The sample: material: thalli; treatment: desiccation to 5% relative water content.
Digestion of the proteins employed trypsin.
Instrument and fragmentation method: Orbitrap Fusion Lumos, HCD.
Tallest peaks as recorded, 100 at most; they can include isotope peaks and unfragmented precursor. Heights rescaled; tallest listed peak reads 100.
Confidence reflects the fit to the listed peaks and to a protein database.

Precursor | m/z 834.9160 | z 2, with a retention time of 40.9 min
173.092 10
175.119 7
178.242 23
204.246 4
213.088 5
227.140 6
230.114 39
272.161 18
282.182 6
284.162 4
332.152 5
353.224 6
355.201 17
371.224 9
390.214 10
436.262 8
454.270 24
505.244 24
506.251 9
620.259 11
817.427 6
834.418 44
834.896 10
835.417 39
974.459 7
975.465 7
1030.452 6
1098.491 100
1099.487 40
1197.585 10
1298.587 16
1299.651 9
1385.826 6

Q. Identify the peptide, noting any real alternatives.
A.
  TAVVTVPAYFN[+0.9840]DSQR | 0.98

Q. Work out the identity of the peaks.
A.
b2: 173.092
y1: 175.119
b3: 272.161
b4-H2O: 353.224
b4: 371.224
y3: 390.214
b5-H2O: 454.270
y4: 505.244
y4 isotope: 506.251
y5: 620.259
y9: 1098.491
y9 isotope: 1099.487
y11: 1298.587

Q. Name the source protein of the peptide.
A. Uncharacterized protein (I4F81_002479, A0ACC3BQT9, Pyropia yezoensis), residues 148 to 162; it is shared, with other genes numbering 1.

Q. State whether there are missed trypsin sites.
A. The peptide contains none.

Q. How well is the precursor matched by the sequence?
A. The calculated value is m/z 834.9150, and the resulting error is +1.2 ppm.